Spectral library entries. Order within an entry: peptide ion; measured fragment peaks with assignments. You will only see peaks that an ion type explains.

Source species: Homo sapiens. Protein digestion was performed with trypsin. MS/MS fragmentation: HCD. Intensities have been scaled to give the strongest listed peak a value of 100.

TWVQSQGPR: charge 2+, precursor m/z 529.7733
<pre>
(771.412,100) [y7]
(754.391,5) [y7-NH3]
(753.399,3) [y7-H2O]
(672.344,51) [y6]
(655.319,14) [y6-NH3]
(654.332,9) [y6-H2O]
(544.285,33) [y5]
(527.261,3) [y5-NH3]
(457.252,5) [y4]
(440.226,4) [y4-NH3]
(439.243,1) [y4-H2O]
(387.204,3) [b3]
(329.194,10) [y3]
(327.670,1) [y6-H2O^2]
(312.167,5) [y3-NH3]
(288.135,58) [b2]
(286.155,1) [internal-WV]
(272.172,4) [y2]
(270.122,3) [b2-H2O]
(260.140,62) [a2]
(255.146,4) [y2-NH3]
(228.134,4) [internal-VQ]
(175.120,4) [y1]
(159.092,7) [W immonium]
</pre>
Match probability: 0.99